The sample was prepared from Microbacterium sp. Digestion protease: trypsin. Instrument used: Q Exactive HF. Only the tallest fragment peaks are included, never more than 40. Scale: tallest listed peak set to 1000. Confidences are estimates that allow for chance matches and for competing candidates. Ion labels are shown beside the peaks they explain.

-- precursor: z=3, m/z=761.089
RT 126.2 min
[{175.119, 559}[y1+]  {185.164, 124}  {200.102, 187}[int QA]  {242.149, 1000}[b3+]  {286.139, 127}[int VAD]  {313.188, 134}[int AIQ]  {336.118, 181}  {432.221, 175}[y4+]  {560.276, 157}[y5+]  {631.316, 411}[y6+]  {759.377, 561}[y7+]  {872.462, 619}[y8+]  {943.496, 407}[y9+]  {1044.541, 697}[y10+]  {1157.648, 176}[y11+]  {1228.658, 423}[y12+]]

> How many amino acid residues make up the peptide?
The peptide has 23 residues.

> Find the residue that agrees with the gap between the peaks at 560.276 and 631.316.
The distance between the peaks is 71.040, which fits the residue mass of alanine (A), 71.037.

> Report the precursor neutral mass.
First m/z − 1.00728, then × 3: 2280.245 Da.

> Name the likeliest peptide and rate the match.
GALVADIVNTVAITAIQAQGAER
Reliability: 98%

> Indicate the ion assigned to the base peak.
The ion b3+ gives the peak at m/z 242.149; it corresponds to the first 3 residues (GAL), charge 1+.

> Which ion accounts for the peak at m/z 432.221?
mz=432.221; ion=y4+; description=the last 4 residues (GAER), charge 1+

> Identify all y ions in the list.
y1, y4, y5, y6, y7, y8, y9, y10, y11 and y12.